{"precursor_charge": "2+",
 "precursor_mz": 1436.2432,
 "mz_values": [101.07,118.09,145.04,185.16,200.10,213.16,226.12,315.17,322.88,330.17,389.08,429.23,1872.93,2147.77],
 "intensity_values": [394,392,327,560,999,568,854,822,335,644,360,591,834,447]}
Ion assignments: 101.07 [immonium Q], 118.09 [y1], 185.16 [a2], 200.10 [AQ internal], 213.16 [b2], 226.12 [PQ internal], 315.17 [y3-H2O], 330.17 [SEL internal], 429.23 [b4], 1872.93 [b17]
Candidates:
1) LVSELGSAPESIHYELFGPQLSLAQSV - low
Precursor neutral mass: 2870.472 Da

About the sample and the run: The sample analysed here came from Bacillus subtilis subsp. subtilis str. 168. Sample conditions: strain: 168. Proteins were subjected to digestion with trypsin. Spectra from Q Exactive.